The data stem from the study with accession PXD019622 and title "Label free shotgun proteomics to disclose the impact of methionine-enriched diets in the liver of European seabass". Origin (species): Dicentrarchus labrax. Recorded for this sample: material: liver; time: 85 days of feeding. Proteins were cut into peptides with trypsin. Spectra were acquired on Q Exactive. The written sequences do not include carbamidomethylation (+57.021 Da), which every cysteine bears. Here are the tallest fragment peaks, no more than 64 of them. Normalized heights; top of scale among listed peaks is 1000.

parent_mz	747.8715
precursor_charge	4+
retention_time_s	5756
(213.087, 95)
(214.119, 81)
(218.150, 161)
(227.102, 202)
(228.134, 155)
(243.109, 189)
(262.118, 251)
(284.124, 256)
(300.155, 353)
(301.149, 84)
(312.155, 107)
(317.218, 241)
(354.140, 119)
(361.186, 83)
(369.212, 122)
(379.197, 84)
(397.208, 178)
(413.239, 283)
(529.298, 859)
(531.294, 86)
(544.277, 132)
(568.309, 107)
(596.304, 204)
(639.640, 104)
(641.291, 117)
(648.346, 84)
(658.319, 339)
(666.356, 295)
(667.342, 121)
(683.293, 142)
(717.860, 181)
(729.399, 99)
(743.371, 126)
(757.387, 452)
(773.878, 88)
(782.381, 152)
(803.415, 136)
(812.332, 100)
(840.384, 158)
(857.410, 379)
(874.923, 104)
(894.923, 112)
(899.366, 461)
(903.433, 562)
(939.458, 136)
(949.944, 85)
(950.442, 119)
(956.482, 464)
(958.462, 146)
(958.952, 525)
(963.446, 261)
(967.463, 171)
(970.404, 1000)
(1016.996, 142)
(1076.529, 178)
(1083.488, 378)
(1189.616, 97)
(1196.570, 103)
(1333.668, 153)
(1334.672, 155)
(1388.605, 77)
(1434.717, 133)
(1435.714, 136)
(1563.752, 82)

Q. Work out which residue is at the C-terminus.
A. Lysine, K.

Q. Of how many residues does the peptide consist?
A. It has 29 residues.

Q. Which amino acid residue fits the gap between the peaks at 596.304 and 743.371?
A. The difference is 147.067, which corresponds to phenylalanine (F), residue mass 147.068.

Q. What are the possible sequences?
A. AGAPEGLFNVVQGGQETGSLLCHHPDVAK
Chance of being right: 99%

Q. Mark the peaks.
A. 218.150 is y(2) | 317.218 is y(3) | 529.298 is y(5) | 666.356 is y(6) | 803.415 is y(7) | 963.446 is y(8) | 1076.529 is y(9) | 1189.616 is y(10) | 397.208 is y(10) 3+ | 1333.668 is y(12) | 667.342 is y(12) 2+ | 1434.717 is y(13) | 717.860 is y(13) 2+ | 1563.752 is y(14) | 782.381 is y(14) 2+ | 874.923 is y(16) 2+ | 903.433 is y(17) 2+ | 967.463 is y(18) 2+ | 1016.996 is y(19) 2+ | 596.304 is b(7) | 743.371 is b(8) | 857.410 is b(9) | 956.482 is b(10) | 648.346 is y(6)-H2O | 894.923 is y(17)-NH3 2+ | 958.462 is y(18)-H2O 2+ | 958.952 is y(18)-NH3 2+ | 840.384 is b(9)-NH3 | 939.458 is b(10)-NH3 | 568.309 is a(7) | 213.087 is int(PD) | 214.119 is int(NV) | 227.102 is int(PE) | 228.134 is int(VQ) | 243.109 is int(QGG) | 262.118 is int(FN) | 284.124 is int(PEG) | 312.155 is int(PDV) | 361.186 is int(FNV) | 544.277 is int(PEGLF) | 658.319 is int(PEGLFN) | 1334.672 is y(12) 13C | 1435.714 is y(13) 13C
Likely interfering peptide: GLELIASENFCSR (2+), giving 300.155 is b(3) | 413.239 is b(4) | 683.293 is y(5) | 812.332 is y(6) | 899.366 is y(7) | 970.404 is y(8) | 1083.488 is y(9) | 1196.570 is y(10)